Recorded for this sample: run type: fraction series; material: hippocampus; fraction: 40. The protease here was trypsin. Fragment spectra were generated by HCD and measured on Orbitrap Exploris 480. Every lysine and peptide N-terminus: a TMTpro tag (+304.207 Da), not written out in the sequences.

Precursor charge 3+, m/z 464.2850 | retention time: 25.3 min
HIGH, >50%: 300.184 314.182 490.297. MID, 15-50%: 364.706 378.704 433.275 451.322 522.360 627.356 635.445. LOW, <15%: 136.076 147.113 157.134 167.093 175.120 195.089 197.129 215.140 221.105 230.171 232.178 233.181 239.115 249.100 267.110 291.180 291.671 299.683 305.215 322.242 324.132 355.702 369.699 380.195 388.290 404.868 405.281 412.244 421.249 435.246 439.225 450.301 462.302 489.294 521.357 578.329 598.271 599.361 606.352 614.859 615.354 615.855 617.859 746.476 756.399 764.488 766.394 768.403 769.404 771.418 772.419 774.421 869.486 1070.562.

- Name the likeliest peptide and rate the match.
  QGHELAK
Certainty: 99%

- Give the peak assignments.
  int. GH-CO 167.093
int. GH 195.089
int. HE-CO 239.115
int. HE-H2O 249.100
int. HE 267.110
tag ion 305.215
b3++ 314.182
int. GHE 324.132
b4-H2O++ 369.699
b4++ 378.704
int. HEL 380.195
a1 405.281
b1 433.275
b5++ 435.246
y1 451.322
a2 462.302
b2 490.297
y2 522.360
a3 599.361
b3 627.356
y3 635.445
y4-H2O 746.476
b4 756.399
y4 764.488
b5 869.486

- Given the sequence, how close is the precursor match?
  Expected m/z 464.2815; deviation +7.6 ppm.

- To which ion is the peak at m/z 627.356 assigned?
  The m/z 627.356 peak is b3, meaning the first 3 residues (QGH), charge 1+.

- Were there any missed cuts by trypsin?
  Zero.

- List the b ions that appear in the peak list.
  b1, b2, b3, b4 and b5.